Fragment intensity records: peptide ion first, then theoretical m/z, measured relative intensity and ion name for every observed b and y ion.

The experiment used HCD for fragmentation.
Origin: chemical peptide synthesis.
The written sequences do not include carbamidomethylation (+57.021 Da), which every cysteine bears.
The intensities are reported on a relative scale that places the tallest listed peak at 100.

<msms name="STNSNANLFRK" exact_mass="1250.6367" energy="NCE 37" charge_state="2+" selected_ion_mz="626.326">
<m_z>147.113 189.087 303.130 303.214 339.208 374.727 390.162 431.748 450.282 475.264 532.286 563.366 575.242 582.810 677.409 748.446 862.489 949.521 1063.564</m_z>
<intensity>17 50 15 25 4 3 9 6 40 14 20 38 5 6 70 97 82 100 75</intensity>
<label>"y1" "b2" "b3" "y2" "y5++" "y6++" "b4" "y7++" "y3" "y8++" "y9++" "y4" "b6" "y10++" "y5" "y6" "y7" "y8" "y9"</label>
</msms>

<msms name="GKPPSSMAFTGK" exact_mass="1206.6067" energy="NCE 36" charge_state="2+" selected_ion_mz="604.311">
<m_z>147.113 186.124 204.134 283.176 305.182 452.250 463.226 502.747 511.752 523.287 654.328 741.360 756.371 828.392 925.445 1004.487 1022.498</m_z>
<intensity>10 21 18 5 17 13 45 6 100 10 6 16 1 32 67 3 30</intensity>
<label>"y1" "b2" "y2" "b3" "y3" "y4" "y9++" "b10++" "y10++" "y5" "y6" "y7" "b8" "y8" "y9" "b10" "y10"</label>
</msms>

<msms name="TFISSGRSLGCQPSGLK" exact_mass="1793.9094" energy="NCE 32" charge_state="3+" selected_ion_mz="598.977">
<m_z>147.113 249.123 260.197 317.218 362.207 404.250 501.303 630.330 673.846 717.362 773.904 846.414 847.438 1046.530</m_z>
<intensity>7 31 3 4 1 1 13 6 16 85 100 5 6 10</intensity>
<label>"y1" "b2" "y2" "y3" "b3" "y4" "y5" "y12++" "y13++" "y14++" "y15++" "y8" "y16++" "y10"</label>
</msms>

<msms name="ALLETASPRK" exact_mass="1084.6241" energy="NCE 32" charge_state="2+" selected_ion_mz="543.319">
<m_z>147.113 185.128 298.213 303.214 330.195 394.717 400.267 427.255 451.259 487.299 507.801 558.336 659.383 788.426 901.510</m_z>
<intensity>19 85 31 3 9 16 16 6 63 28 10 40 100 93 64</intensity>
<label>"y1" "b2" "b3" "y2" "y6++" "y7++" "y3" "b4" "y8++" "y4" "y9++" "y5" "y6" "y7" "y8"</label>
</msms>

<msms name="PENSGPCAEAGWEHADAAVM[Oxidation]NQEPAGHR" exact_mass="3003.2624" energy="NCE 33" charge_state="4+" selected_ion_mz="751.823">
<m_z>175.119 227.103 269.148 312.178 341.146 369.199 428.178 440.236 485.199 528.238 537.289 666.332 794.390 797.323 810.371 854.836 890.355 908.433 925.874 942.362 975.408 996.443 1048.925 1055.469</m_z>
<intensity>15 17 17 3 10 8 4 8 3 2 100 27 8 4 4 6 10 12 16 3 11 3 3 3</intensity>
<label>"y1" "b2" "y5++" "y2" "b3" "y3" "b4" "y4" "b5" "y9++" "y5" "y6" "y7" "b15++" "y15++" "b16++" "b17++" "y8" "b18++" "b9" "b19++" "y18++" "b20++" "y9"</label>
</msms>

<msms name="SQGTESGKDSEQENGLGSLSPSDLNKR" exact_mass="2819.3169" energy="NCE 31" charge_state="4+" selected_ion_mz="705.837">
<m_z>175.119 216.098 265.674 273.119 303.214 374.167 415.230 417.257 458.746 515.288 530.341 558.804 587.315 617.763 643.857 645.368 672.367 725.361 729.389 744.368 773.379 775.358 793.910 816.393 824.358 829.453 857.940 869.083 890.385 916.485 1029.569 1106.460 1116.601 1173.622</m_z>
<intensity>10 75 2 14 4 3 65 5 39 8 13 10 42 3 9 6 26 3 21 6 11 3 10 6 3 100 6 48 3 55 12 5 8 24</intensity>
<label>"y1" "b2" "y4++" "b3" "y2" "b4" "y7++" "y3" "y8++" "y9++" "y4" "y10++" "y11++" "b12++" "y12++" "y5" "y13++" "y20+++" "y14++" "y21+++" "y22+++" "b8" "y15++" "y23+++" "b16++" "y7" "y16++" "y25+++" "b9" "y8" "y9" "b11" "y10" "y11"</label>
</msms>

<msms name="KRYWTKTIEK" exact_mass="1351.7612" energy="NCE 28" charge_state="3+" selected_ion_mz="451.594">
<m_z>147.113 245.647 276.155 285.203 309.695 317.677 360.219 368.200 389.239 432.248 448.267 453.258 482.772 490.287 534.790 539.314 603.835 612.840 618.382 634.346 719.430 735.394 863.489 964.536 1077.620</m_z>
<intensity>64 2 23 5 9 7 6 5 16 41 4 2 25 68 3 29 100 52 34 14 14 20 12 4 2</intensity>
<label>"y1" "y4++" "y2" "b2" "y5++" "b4++" "y6++" "b5++" "y3" "b6++" "b3" "y7++" "b7++" "y4" "y8++" "b8++" "b9++" "y9++" "y5" "b4" "y6" "b5" "b6" "b7" "b8"</label>
</msms>

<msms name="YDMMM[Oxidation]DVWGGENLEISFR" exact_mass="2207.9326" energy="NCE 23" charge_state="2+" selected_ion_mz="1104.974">
<m_z>175.119 322.187 409.219 522.303 541.179 651.346 688.214 764.430 803.241 878.473 900.408 902.309 965.928 1007.516 1088.389 1121.559 1145.410 1307.638</m_z>
<intensity>16 7 60 26 5 20 18 4 22 15 8 56 6 7 31 100 6 93</intensity>
<label>"y1" "y2" "y3" "y4" "b4" "y5" "b5" "y6" "b6" "y7" "y15++" "b7" "y16++" "y8" "b8" "y10" "b9" "y11"</label>
</msms>

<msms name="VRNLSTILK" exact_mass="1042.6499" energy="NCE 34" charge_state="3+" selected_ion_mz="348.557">
<m_z>147.113 187.144 256.177 260.197 370.220 373.281 474.329 483.304 561.361 671.383</m_z>
<intensity>80 27 39 69 100 18 15 15 17 6</intensity>
<label>"y1" "y3++" "b2" "y2" "b3" "y3" "y4" "b4" "y5" "b6"</label>
</msms>

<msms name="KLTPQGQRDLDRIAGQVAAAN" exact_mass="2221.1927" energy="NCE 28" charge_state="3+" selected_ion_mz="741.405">
<m_z>133.061 204.098 242.186 275.135 343.234 346.172 512.780 626.836 735.395 825.458 889.487 939.021 940.490 970.543 974.540 991.014 1010.058 1045.577 1047.556</m_z>
<intensity>100 18 18 7 16 4 5 7 22 8 41 34 53 4 69 48 73 32 34</intensity>
<label>"y1" "y2" "b2" "y3" "b3" "y4" "b9++" "b11++" "y14++" "b15++" "b16++" "b17++" "y18++" "y10" "b18++" "y19++" "b19++" "b20++" "y20++"</label>
</msms>